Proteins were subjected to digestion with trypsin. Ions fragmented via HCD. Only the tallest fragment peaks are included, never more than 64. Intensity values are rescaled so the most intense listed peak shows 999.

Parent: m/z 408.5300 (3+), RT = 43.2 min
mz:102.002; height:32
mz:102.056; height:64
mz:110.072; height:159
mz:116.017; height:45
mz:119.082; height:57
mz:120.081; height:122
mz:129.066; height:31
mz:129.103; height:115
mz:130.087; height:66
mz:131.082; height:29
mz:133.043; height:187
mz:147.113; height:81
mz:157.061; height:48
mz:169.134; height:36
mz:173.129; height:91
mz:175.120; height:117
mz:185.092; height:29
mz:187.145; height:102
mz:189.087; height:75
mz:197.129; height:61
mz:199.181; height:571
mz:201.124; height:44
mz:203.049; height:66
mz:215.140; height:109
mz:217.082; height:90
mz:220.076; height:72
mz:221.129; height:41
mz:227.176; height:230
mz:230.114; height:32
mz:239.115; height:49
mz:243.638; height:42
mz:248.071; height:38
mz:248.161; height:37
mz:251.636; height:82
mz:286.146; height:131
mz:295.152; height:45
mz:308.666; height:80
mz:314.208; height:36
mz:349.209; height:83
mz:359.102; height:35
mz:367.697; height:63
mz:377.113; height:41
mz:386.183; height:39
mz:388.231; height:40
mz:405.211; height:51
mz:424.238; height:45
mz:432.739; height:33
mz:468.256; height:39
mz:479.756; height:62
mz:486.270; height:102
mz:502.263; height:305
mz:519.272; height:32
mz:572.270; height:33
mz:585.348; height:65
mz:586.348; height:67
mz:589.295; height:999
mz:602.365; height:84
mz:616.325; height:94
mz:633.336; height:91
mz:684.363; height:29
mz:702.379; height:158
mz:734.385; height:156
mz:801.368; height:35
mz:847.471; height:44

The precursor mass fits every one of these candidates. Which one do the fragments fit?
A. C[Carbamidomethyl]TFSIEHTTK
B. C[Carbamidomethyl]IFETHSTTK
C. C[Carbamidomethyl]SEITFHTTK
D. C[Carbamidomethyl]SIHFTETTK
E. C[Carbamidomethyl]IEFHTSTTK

Answer C: C[Carbamidomethyl]SEITFHTTK. The matched b and y ions number 5 for A, 3 for B, 12 for C, 4 for D and 3 for E.

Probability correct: 99%
Peak assignments: 147.113 (y1); 248.161 (y2); 349.209 (y3); 486.270 (y4); 243.638 (y4²⁺); 633.336 (y5); 734.385 (y6); 367.697 (y6²⁺); 847.471 (y7); 424.238 (y7²⁺); 248.071 (b2); 377.113 (b3); 129.103 (y1-H2O); 130.087 (y1-NH3); 468.256 (y4-H2O); 479.756 (y8-H2O²⁺); 359.102 (b3-H2O); 133.043 (a1); 220.076 (a2); 386.183 (internal TFH); 102.056 (imm. E); 110.072 (imm. H); 120.081 (imm. F)